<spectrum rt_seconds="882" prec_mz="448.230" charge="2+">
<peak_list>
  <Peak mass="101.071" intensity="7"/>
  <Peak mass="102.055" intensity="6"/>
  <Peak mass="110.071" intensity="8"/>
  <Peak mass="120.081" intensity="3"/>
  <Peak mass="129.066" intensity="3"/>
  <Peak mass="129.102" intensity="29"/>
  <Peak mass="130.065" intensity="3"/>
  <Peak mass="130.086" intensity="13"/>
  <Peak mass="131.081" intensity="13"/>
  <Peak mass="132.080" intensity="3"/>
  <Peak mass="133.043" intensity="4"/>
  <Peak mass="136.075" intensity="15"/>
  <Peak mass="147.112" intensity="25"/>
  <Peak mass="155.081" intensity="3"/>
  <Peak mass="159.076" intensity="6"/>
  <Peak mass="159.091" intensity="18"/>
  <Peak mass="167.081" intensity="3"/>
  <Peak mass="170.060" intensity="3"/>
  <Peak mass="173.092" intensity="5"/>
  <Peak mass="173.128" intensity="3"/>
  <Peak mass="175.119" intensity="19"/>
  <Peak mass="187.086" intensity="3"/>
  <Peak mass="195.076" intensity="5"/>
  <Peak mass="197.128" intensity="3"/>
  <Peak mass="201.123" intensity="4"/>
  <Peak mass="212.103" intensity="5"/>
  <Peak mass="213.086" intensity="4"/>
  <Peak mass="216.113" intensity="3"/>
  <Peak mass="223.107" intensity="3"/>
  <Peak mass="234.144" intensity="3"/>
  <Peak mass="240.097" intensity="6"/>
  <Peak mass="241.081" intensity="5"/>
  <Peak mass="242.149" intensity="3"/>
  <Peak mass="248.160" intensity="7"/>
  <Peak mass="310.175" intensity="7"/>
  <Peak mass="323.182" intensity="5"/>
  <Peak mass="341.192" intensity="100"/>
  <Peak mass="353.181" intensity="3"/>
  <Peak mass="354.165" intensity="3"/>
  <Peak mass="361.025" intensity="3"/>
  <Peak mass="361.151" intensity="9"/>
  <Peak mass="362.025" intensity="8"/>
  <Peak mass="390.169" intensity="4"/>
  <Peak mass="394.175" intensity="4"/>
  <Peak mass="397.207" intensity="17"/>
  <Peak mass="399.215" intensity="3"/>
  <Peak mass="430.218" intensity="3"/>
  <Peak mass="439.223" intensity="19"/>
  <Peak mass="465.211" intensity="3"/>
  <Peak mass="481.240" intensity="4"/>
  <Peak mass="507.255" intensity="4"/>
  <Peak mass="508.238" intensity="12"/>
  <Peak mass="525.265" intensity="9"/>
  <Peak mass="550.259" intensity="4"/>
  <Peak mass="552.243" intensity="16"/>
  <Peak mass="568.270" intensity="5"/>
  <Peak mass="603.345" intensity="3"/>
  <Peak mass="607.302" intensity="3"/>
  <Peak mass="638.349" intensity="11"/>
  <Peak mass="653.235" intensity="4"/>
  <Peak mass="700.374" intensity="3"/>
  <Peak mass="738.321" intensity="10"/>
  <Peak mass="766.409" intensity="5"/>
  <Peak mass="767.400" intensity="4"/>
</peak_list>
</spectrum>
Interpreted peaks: 101.07: a1, 102.06: imm(E), 129.10: y1-18, 130.09: y1-17, 136.08: imm(Y), 147.11: y1, 240.10: b2-18, 241.08: b2-17, 310.18: y2, 353.18: b3-18, 354.17: b3-17, 397.21: y3, 439.22: prec-18(2+), 481.24: b4-18, 507.26: y4-18, 508.24: y4-17, 525.27: y4, 568.27: b5-18, 638.35: y5
Candidate peptides: {"QELQSYK": 0.99}
PTMs: none; Explained intensity: 38%; Bond coverage: 5 of 6; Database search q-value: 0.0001; Neutral mass: 894.445 Da; Order not fixed by the main ion series: Q1-E2

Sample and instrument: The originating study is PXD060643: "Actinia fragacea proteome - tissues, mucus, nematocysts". Organism: Actinia fragacea. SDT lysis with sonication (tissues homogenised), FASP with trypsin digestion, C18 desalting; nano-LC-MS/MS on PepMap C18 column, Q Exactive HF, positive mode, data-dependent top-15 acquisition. The sample: material: nematocysts; extract: SDT buffer protein extract, trypsin digest. The digest was prepared with trypsin. Data acquired on Q Exactive HF.